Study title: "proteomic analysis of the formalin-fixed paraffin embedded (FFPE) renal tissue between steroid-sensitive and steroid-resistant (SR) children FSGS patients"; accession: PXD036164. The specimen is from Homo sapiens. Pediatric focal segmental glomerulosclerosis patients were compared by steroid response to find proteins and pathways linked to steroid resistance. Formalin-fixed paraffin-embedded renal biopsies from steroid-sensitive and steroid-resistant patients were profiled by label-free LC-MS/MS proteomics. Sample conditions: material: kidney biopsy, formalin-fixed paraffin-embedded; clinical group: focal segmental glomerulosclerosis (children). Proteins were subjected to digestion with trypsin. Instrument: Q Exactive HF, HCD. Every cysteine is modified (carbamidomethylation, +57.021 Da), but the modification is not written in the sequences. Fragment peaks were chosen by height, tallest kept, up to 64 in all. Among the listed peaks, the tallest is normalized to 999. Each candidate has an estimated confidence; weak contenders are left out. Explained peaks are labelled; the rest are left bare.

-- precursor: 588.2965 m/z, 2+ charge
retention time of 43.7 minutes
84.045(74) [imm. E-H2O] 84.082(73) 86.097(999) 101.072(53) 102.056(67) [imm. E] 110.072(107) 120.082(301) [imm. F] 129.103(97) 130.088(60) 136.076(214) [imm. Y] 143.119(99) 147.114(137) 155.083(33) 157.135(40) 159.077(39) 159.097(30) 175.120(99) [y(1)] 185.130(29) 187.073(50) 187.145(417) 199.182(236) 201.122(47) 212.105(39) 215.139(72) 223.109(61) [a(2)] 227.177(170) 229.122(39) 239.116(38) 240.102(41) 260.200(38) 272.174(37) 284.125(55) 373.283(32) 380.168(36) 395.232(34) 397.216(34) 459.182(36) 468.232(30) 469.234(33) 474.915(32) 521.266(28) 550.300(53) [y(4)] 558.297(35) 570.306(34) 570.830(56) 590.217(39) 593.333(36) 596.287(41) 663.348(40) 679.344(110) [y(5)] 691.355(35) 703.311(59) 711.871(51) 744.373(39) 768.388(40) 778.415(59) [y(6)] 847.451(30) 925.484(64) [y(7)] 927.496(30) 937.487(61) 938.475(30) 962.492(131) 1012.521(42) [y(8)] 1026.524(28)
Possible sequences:
#1 YSFVEFVER, 0.99
Modifications: none | Chemical formula: C56H78N12O16 | Theoretical neutral mass: 1174.5659 Da | Precursor error: +10.7 ppm | Explained intensity: 21% | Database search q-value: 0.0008 | Order not fixed by the main ion series: F6-E8